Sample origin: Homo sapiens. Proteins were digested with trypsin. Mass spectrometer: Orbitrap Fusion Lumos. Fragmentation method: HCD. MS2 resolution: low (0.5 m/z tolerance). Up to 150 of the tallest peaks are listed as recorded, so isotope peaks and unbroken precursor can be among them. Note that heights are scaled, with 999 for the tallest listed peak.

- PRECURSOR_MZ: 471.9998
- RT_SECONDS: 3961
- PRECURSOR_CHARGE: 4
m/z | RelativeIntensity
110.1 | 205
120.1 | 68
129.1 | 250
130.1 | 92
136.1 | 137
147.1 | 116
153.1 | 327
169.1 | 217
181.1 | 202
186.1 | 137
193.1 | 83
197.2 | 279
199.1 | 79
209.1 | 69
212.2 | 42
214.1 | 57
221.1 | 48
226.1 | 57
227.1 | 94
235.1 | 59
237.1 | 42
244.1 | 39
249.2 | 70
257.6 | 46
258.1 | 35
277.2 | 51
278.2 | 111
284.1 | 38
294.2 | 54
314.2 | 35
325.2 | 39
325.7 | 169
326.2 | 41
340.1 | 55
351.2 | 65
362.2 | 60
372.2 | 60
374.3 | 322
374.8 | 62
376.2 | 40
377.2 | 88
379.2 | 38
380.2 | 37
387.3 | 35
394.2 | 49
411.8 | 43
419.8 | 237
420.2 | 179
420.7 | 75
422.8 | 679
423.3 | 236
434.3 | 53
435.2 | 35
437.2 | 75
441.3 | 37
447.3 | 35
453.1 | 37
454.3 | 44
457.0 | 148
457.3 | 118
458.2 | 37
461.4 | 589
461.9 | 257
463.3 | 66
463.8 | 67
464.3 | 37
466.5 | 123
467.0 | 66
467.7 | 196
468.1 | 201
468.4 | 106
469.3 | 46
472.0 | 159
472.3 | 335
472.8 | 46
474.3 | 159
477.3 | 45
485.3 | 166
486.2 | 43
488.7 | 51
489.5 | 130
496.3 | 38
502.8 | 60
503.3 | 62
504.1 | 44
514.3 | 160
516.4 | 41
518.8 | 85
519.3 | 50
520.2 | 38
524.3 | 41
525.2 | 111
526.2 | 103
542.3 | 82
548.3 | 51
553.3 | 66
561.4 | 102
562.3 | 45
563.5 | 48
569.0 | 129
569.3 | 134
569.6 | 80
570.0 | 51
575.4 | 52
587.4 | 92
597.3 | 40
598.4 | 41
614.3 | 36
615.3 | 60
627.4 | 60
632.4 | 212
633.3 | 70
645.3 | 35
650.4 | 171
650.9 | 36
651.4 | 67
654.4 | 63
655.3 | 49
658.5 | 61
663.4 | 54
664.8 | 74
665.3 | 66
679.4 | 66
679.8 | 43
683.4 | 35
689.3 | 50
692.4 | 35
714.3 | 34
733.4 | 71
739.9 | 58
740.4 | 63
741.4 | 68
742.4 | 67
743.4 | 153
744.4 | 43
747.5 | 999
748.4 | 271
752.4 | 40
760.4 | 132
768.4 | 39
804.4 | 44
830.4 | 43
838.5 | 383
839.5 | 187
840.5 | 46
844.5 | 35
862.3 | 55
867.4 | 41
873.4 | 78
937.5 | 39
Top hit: (carb)-HPELADKNVPNLHVMK
Probability: 75%
Other contenders: HPELADK(carb)NVPNLHVMK 10%
Same sequence; the site is what is uncertain.
Fragment assignments, taking the likeliest candidate:
immonium H: 110.1
y1-H2O: 129.1
y1: 147.1
a1: 153.1
b1: 181.1
y2 or b2: 278.2
y3: 377.2
y7²⁺: 419.8
precursor-H2O⁴⁺: 467.7
y4: 514.3
y15³⁺: 569.3
y5: 627.4
y6: 741.4
y7: 838.5
y7+i: 839.5
y8: 937.5